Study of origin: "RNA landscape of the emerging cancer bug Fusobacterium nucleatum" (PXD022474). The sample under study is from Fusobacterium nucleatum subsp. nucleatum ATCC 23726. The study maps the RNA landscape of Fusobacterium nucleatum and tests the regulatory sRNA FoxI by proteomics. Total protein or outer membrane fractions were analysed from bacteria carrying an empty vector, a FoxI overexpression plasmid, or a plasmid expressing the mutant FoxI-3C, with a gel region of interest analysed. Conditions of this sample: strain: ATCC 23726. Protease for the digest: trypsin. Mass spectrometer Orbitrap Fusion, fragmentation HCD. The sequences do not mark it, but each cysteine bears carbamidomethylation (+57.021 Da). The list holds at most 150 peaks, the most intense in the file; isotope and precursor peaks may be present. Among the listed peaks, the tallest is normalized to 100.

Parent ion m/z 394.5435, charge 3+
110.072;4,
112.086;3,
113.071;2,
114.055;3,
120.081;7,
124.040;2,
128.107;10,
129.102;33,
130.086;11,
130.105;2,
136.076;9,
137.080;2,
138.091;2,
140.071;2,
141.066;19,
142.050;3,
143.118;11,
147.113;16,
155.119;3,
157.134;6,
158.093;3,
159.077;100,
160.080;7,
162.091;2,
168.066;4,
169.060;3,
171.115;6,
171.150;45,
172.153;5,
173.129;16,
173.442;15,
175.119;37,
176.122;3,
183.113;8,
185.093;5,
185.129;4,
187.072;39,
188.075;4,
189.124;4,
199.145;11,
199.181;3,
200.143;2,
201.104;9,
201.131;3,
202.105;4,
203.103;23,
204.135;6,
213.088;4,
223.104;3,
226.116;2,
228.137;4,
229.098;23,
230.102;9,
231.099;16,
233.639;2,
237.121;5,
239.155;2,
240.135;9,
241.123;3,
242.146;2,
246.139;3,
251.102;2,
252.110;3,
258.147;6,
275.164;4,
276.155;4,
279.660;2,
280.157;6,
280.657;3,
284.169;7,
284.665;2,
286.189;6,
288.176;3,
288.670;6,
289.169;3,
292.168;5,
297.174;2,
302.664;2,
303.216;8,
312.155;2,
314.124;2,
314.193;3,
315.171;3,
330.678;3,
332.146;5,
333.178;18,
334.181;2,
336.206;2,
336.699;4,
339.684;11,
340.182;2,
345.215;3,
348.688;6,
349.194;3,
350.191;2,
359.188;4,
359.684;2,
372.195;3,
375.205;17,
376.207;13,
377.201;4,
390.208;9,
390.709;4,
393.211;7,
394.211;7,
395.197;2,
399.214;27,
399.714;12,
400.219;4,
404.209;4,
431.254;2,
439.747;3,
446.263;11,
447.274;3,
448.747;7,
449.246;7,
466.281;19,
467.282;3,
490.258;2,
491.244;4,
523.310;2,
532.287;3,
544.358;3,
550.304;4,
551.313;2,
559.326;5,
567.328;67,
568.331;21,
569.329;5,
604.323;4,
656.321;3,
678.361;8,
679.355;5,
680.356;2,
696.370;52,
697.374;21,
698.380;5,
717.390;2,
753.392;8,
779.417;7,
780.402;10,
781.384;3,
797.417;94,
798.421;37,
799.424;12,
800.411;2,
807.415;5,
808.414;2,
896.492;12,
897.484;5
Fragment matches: y1 175.119, y2 303.216, y3 466.281, y4 567.328, y4 2+ 284.169, y5 696.370, y5 2+ 348.688, y6 797.417, y6 2+ 399.214, y7 896.492, y7 2+ 448.747, b2 187.072, y1-NH3 158.093, y2-NH3 286.189, y3-NH3 449.246, y4-NH3 550.304, y4-H2O 2+ 275.164, y5-H2O 678.361, y5-H2O 2+ 339.684, y6-H2O 779.417, y6-NH3 780.402, y6-H2O 2+ 390.208, y7-H2O 2+ 439.747, b2-H2O 169.060, a2 159.077, a3 258.147, AV-CO internal 143.118, AV internal 171.115, VV-CO internal 171.150, VV internal 199.145, TE-CO internal 203.103, TE-H2O internal 213.088, TE internal 231.099, YK internal 292.168, TET internal 332.146, imm R-NH3 112.086, imm Y 136.076, imm Y isotope 137.080, a2 isotope 160.080, VV-CO internal isotope 172.153, y1 isotope 176.122, b2 isotope 188.075, y6-H2O 2+ isotope 390.709, y6 2+ isotope 399.714, y6 2+ 2nd isotope 400.219, y3 isotope 467.282, y4-NH3 isotope 551.313, y4 isotope 568.331, y4 2nd isotope 569.329, y5 isotope 697.374, y5 2nd isotope 698.380, y6 isotope 798.421, y6 2nd isotope 799.424
Rank 1: DAVVTETYKR
Confidence: 99%
Not ruled out: nothing close
Cleavages seen: 8 of 9
Protein: Large ribosomal subunit protein bL35 (rpmI, Q8RGH1)
Protein positions: 47-56
Taxon: Fusobacterium nucleatum
Precursor neutral mass: 1180.609 Da
Residues the ladder does not order: D1-A2